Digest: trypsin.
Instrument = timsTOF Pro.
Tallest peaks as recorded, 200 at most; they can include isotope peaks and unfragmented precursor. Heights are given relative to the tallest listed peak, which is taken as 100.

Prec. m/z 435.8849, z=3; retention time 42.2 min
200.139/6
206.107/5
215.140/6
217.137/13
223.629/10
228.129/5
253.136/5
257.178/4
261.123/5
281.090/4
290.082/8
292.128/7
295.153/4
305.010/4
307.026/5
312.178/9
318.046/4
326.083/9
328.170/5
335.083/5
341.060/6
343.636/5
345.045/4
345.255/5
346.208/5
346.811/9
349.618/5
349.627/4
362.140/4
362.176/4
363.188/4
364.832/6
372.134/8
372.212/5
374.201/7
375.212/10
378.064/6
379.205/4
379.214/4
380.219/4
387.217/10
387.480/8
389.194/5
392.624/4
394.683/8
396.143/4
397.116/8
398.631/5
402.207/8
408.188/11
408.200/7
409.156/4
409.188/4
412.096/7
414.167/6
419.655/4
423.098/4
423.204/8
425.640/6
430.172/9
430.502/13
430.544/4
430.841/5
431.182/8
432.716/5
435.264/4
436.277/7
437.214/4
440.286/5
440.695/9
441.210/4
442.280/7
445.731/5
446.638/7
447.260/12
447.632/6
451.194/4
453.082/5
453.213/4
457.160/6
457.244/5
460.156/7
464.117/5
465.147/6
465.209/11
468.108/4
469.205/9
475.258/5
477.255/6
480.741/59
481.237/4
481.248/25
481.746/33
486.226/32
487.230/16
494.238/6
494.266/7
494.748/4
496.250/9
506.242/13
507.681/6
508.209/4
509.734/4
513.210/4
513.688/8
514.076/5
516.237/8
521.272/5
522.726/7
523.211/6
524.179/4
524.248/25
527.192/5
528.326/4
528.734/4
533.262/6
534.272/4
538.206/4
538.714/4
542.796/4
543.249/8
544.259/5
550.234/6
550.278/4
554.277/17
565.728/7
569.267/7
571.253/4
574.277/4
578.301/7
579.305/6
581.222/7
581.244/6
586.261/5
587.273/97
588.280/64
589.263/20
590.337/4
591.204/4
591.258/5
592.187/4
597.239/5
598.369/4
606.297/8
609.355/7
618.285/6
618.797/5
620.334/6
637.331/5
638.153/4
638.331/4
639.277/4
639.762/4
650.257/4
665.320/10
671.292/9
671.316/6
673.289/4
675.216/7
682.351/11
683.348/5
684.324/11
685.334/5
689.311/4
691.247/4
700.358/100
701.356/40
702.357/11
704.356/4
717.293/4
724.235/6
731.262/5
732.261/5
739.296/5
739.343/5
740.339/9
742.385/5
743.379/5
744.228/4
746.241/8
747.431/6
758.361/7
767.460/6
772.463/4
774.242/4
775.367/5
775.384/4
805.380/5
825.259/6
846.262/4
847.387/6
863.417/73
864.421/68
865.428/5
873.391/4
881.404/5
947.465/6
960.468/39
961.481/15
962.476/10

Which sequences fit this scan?
TPFPYITC[Propionamide]HR
Estimated confidence: near certain, 99%
Alternative assignments: none found

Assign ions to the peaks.
- int IT, 215.140
- int PY, 261.123
- y2-NH3, 295.153
- y2, 312.178
- b3-H2O, 328.170
- y9+++, 402.207
- y6-H2O++, 423.204
- y3-NH3, 469.205
- int PYIT, 475.258
- y7++, 480.741
- y3, 486.226
- y3 isotope, 487.230
- y8++, 554.277
- y4-H2O, 569.267
- a5, 578.301
- y4, 587.273
- y4 isotope, 588.280
- b5, 606.297
- y5-H2O, 682.351
- y5, 700.358
- y5 isotope, 701.356
- y5 2nd isotope, 702.357
- y6, 863.417
- y6 isotope, 864.421
- y6 2nd isotope, 865.428
- y7, 960.468